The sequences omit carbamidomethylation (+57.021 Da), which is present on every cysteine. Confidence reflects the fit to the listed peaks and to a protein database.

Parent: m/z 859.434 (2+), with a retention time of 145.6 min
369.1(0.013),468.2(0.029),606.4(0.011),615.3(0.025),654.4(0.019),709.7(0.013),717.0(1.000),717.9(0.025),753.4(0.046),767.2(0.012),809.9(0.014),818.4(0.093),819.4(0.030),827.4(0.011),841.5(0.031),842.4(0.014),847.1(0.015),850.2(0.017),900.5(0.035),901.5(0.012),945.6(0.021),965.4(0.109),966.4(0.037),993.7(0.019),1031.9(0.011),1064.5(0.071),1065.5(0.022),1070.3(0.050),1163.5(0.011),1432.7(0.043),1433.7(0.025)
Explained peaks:
mz,ion
654.4,b6
717.0,y13^2+
753.4,b7
818.4,y7
819.4,y7 13C
900.5,b8
901.5,b8 13C
965.4,y8
966.4,y8 13C
1064.5,y9
1065.5,y9 13C
1432.7,y13
1433.7,y13 13C
First choice: VWPGDVVFPDFTNPK (confidence 99%)
Modified residues: none
Calculated mass: 1716.8512 Da
Matched intensity: 82%
Backbone bonds with an ion: 4 of 14
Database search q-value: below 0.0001
Neutral mass: 1716.853 Da

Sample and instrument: The biological source of the sample is Magallana gigas. Peptides were produced with trypsin as the protease. MS/MS fragmentation: CID. Fragments were measured at unit resolution, so match them within 0.5 m/z.